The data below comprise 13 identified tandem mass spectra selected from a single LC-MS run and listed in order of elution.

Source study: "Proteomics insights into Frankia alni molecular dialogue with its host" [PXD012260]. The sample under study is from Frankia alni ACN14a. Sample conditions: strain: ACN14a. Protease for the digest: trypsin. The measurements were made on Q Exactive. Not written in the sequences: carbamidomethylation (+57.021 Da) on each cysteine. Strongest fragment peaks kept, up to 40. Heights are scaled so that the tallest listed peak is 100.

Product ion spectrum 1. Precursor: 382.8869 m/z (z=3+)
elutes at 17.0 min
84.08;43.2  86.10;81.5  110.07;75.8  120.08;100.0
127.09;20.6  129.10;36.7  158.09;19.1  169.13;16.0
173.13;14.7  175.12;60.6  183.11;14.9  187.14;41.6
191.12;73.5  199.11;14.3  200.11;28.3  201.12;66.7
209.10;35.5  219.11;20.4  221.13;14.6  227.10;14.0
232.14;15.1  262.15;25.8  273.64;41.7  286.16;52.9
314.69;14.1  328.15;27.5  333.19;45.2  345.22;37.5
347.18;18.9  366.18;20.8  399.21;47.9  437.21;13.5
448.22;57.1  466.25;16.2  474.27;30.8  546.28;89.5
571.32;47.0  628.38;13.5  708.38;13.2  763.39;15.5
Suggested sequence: LKGTVTVDTGR (good, 90%)
Precursor error: -1.4 ppm; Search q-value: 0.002
Ions assigned: imm(K-NH3) (84.08), imm(L/I) (86.10), y1-NH3 (158.09), y1 (175.12), y2 (232.14), y3 (333.19), y4 (448.22)
Probable co-eluting peptide: DLHAHPELGR (3+), giving y3 (345.22), b3 (366.18), b4 (437.21), y4 (474.27), y5 (571.32), y6 (708.38)

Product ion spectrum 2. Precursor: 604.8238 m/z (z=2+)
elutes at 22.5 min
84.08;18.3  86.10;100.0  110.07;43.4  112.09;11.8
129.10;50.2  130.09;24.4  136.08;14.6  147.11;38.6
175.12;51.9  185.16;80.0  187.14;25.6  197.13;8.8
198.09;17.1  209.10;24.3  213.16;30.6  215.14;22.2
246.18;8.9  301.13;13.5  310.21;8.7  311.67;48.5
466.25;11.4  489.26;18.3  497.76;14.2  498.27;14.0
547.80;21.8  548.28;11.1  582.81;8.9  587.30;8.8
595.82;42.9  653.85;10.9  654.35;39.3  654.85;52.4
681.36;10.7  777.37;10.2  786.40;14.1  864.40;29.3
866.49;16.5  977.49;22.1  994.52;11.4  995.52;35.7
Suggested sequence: LTISGDRYAGR (firm, 99%)
Precursor error: +1.7 ppm; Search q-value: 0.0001
Ions assigned: imm(L/I) (86.10), imm(R-NH3) (112.09), imm(Y) (136.08), y1 (175.12), a2 (187.14), b2-H2O (197.13), b2 (215.14), b3-H2O (310.21), y5 2+ (311.67), b9 2+ (489.26), y9 2+ (497.76), y10 2+ (548.28), b6 (587.30), precursor-H2O 2+ (595.82), y7-NH3 (777.37), y8-NH3 (864.40), y9 (994.52)

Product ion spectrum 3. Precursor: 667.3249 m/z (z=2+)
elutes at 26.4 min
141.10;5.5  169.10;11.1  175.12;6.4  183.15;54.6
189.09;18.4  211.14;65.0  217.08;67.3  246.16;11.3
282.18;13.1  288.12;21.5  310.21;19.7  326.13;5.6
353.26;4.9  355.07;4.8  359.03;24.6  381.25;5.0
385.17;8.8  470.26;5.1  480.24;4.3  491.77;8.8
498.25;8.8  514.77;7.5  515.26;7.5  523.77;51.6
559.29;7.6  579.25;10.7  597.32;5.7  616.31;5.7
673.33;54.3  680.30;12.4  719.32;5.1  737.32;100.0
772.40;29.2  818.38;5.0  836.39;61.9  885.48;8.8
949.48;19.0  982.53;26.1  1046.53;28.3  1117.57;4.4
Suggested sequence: SEAPLVGTGM(ox)EAR (firm, 99%)
Precursor error: +0.7 ppm; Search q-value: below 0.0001
Ions assigned: internal AP-CO (141.10), internal AP (169.10), y1 (175.12), internal PL-CO (183.15), a2 (189.09), internal PL (211.14), b2 (217.08), y2 (246.16), internal APL (282.18), b3 (288.12), internal PLV (310.21), internal APLV (381.25), b4 (385.17), a5 (470.26), b5-H2O (480.24), y10-CH4SO 2+ (491.77), b5 (498.25), y10-H2O 2+ (514.77), y10-NH3 2+ (515.26), y10 2+ (523.77), y11 2+ (559.29), b6 (597.32), y6-CH4SO (616.31), y7-CH4SO (673.33), y6 (680.30), y7-H2O (719.32), y7 (737.32), y8-CH4SO (772.40), y8-H2O (818.38), y8 (836.39), y9-CH4SO (885.48), y9 (949.48), y10-CH4SO (982.53), y10 (1046.53), y11 (1117.57)

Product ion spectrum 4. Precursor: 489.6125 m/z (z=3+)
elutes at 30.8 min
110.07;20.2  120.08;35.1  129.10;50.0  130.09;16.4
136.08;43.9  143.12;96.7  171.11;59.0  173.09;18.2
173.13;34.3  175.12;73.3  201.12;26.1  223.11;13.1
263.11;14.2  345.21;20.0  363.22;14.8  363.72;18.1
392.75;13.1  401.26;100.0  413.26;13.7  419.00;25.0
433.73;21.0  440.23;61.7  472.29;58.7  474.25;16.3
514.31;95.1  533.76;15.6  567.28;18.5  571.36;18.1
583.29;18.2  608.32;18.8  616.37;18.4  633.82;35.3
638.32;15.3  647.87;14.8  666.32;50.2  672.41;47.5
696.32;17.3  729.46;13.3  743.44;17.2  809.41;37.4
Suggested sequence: APRDPEPFLLRR (good, 90%)
Precursor error: +0.2 ppm; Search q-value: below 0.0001
Ions assigned: imm(F) (120.08), y1 (175.12), y6-NH3 2+ (392.75), y6 2+ (401.26), b4 (440.23), y8 2+ (514.31), b6 (666.32)

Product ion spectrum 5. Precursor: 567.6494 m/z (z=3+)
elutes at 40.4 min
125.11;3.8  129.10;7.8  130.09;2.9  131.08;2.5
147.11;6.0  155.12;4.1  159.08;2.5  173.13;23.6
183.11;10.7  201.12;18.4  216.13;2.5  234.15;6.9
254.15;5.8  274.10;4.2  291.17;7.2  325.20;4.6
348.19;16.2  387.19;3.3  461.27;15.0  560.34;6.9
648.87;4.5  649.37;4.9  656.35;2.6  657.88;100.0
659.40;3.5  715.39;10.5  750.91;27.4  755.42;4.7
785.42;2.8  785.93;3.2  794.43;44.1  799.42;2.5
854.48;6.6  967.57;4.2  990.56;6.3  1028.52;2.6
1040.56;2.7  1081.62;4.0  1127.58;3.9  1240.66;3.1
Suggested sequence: LSADPARPYAVVLGGSK (firm, 99%)
Precursor error: +0.4 ppm; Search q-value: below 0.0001
Ions assigned: y1-H2O (129.10), y1-NH3 (130.09), internal SA-CO (131.08), y1 (147.11), internal SA (159.08), a2 (173.13), b2-H2O (183.11), b2 (201.12), y2-H2O (216.13), y2 (234.15), b3-H2O (254.15), internal SAD (274.10), y3 (291.17), internal PAR (325.20), y4 (348.19), b4 (387.19), y5 (461.27), y6 (560.34), y13-H2O 2+ (648.87), y13-NH3 2+ (649.37), y13 2+ (657.88), y14 2+ (715.39), y15 2+ (750.91), y16-H2O 2+ (785.42), y16-H2O 2+ isotope (785.93), y16 2+ (794.43), y10 (990.56), b12 (1240.66)

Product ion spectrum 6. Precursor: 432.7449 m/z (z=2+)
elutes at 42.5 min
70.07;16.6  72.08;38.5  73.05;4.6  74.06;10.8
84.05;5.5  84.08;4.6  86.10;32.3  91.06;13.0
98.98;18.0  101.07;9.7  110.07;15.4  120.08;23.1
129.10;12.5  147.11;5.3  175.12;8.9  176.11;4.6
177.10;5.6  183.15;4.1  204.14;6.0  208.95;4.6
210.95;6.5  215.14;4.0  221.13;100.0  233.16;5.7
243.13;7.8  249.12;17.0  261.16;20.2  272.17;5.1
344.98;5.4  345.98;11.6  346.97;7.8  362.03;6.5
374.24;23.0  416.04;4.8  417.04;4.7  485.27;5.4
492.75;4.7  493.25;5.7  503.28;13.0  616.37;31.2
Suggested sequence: TFLELGGK (firm, 99%)
Precursor error: -0.0 ppm; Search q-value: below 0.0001
Ions assigned: a1 (74.06), imm(E-H2O) (84.05), imm(K-NH3) (84.08), imm(L/I) (86.10), imm(F) (120.08), y1-H2O (129.10), y1 (147.11), y2 (204.14), internal LE-CO (215.14), a2 (221.13), internal LE (243.13), b2 (249.12), y3 (261.16), y4 (374.24), y5-H2O (485.27), y5 (503.28), y6 (616.37)

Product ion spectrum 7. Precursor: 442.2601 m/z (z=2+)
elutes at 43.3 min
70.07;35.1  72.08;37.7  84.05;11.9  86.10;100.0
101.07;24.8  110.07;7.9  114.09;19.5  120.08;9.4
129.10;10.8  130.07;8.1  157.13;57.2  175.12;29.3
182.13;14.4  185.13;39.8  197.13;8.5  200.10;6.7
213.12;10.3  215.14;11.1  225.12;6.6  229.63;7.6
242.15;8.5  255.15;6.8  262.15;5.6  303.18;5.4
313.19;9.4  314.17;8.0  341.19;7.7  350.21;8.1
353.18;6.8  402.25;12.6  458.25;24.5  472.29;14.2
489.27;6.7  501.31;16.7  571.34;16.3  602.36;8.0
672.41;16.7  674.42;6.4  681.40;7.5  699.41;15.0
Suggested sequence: LAQLPWR (firm, 98%)
Precursor error: -2.2 ppm; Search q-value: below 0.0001
Ions assigned: imm(P) (70.07), imm(Q-NH3) (84.05), imm(L/I) (86.10), imm(Q) (101.07), a2 (157.13), y1 (175.12), b2 (185.13), internal AQ (200.10), internal QL (242.15), b3 (313.19), y3 (458.25)

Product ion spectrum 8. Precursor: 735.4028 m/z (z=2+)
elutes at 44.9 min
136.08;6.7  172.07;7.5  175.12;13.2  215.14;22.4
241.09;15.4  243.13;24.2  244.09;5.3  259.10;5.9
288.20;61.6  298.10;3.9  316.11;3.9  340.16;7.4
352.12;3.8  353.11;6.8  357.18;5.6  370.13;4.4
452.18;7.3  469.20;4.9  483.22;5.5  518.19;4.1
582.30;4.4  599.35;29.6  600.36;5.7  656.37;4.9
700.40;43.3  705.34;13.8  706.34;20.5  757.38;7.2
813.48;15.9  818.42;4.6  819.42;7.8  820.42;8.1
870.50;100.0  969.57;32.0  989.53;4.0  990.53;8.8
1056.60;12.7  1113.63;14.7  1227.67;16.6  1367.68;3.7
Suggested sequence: IENGSVGITPVDLR (firm, 99%)
Precursor error: +1.7 ppm; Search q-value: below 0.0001
Ions assigned: internal NG (172.07), y1 (175.12), a2 (215.14), internal NGS-H2O (241.09), b2 (243.13), internal EN (244.09), internal NGS (259.10), y2 (288.20), b3 (357.18), b5-H2O (483.22), y5 (599.35), y6 (700.40), y7 (813.48), y8 (870.50), y9 (969.57), y10 (1056.60), y11 (1113.63), y12 (1227.67)

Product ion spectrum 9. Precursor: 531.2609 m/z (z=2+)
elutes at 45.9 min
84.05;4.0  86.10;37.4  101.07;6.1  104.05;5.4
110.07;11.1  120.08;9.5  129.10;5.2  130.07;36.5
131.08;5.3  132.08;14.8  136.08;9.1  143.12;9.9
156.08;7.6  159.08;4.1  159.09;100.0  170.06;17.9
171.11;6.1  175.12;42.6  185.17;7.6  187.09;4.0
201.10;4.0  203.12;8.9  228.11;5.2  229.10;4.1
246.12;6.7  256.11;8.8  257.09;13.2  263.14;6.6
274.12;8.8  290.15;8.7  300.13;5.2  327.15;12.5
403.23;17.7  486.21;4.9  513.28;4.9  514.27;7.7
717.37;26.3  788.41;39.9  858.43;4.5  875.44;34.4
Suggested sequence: WSAWQLDR (firm, 99%)
Precursor error: -1.7 ppm; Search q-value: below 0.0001
Ions assigned: imm(Q-NH3) (84.05), imm(L/I) (86.10), imm(Q) (101.07), internal SA-CO (131.08), internal SA (159.08), imm(W) (159.09), y1 (175.12), a2 (246.12), b2-H2O (256.11), b2 (274.12), y2 (290.15), b3-H2O (327.15), y3 (403.23), y4-H2O (513.28), y5 (717.37), y6 (788.41), y7 (875.44)

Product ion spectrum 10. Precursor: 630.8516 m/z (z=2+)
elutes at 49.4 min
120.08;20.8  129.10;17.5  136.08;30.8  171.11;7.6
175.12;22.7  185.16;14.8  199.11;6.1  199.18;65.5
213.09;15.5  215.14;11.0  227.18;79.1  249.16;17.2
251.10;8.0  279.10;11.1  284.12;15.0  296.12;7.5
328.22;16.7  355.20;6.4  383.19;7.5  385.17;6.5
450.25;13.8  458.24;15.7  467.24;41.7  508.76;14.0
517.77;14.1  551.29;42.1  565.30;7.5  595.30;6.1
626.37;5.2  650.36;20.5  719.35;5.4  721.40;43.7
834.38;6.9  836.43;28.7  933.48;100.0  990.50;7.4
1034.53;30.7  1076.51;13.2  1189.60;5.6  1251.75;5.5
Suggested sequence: ILTPDAVTGFAR (firm, 99%)
Precursor error: +1.0 ppm; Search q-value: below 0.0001
Ions assigned: imm(F) (120.08), internal AV (171.11), y1 (175.12), internal TP (199.11), a2 (199.18), internal PD (213.09), internal LT (215.14), b2 (227.18), internal PDA (284.12), b3 (328.22), internal PDAV (383.19), internal TPDA (385.17), y4 (450.25), y9-H2O 2+ (458.24), y9 2+ (467.24), y10-H2O 2+ (508.76), y10 2+ (517.77), y5 (551.29), y11-H2O 2+ (565.30), y6 (650.36), y7 (721.40), y8 (836.43), y9 (933.48), y10 (1034.53)

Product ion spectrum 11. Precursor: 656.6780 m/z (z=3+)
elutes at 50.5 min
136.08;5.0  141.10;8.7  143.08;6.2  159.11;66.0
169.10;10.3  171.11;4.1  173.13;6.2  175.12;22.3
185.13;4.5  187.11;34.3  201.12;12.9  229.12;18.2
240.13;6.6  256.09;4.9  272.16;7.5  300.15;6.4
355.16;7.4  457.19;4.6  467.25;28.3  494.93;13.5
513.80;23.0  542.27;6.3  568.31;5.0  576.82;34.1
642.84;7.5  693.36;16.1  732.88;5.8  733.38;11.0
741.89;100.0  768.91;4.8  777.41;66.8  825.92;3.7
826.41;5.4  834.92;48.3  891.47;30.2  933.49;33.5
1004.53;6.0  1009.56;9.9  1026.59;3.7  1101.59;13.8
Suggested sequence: SVIDAPTEEPWGLRIER (firm, 99%)
Precursor error: +0.5 ppm; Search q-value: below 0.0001
Ions assigned: a2 (159.11), b2-H2O (169.10), internal GL (171.11), y1 (175.12), b2 (187.11), internal ID-CO (201.12), internal ID (229.12), internal IDA (300.15), internal PTEE (457.19), y8 2+ (513.80), y10 2+ (642.84), y11 2+ (693.36), y12-H2O 2+ (732.88), y12 2+ (741.89), y13 2+ (777.41), y14-H2O 2+ (825.92), y14-NH3 2+ (826.41), y14 2+ (834.92), y15 2+ (891.47), y8-NH3 (1009.56), y8 (1026.59)

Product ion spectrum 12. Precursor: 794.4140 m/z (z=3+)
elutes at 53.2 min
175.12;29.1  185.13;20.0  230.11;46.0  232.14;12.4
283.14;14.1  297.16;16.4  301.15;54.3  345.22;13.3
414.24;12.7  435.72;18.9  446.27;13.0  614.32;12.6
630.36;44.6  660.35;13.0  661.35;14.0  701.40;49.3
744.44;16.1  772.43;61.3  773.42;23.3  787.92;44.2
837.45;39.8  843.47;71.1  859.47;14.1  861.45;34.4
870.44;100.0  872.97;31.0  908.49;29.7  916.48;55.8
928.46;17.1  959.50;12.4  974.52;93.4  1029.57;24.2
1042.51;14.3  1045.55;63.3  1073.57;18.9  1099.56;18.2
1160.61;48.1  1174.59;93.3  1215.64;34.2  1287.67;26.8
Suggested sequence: ALLDLAERFGEPAQPGNEAAGVR (good, 90%)
Precursor error: +2.8 ppm; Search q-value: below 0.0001
Ions assigned: y1 (175.12), b2 (185.13), y9 2+ (435.72), y9 (870.44), y18 2+ (928.46), b9 (1029.57), y20 2+ (1042.51), b11 (1215.64)

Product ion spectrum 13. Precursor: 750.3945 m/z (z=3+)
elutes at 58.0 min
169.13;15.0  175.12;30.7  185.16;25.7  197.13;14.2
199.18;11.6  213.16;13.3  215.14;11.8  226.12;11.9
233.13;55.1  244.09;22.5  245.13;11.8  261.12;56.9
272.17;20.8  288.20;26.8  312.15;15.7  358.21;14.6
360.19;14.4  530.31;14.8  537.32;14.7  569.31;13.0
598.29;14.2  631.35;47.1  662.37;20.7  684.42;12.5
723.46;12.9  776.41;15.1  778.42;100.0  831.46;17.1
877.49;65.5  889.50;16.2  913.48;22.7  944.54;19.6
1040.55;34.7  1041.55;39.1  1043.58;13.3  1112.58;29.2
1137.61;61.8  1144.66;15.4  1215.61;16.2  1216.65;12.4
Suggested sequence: VPFLLNNDAGAPYVFTQNLR (firm, 99%)
Precursor error: -1.1 ppm; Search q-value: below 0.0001
Ions assigned: a2 (169.13), y1 (175.12), b2 (197.13), internal GAP (226.12), internal PY-CO (233.13), internal DAG (244.09), internal PF (245.13), internal PY (261.12), y2 (288.20), internal PFL (358.21), internal PYV (360.19), y4 (530.31), y9 2+ (569.31), y5 (631.35), y6 (778.42), y7 (877.49), b8 (913.48), y8 (1040.55), y8 isotope (1041.55), b11 (1112.58), y9 (1137.61)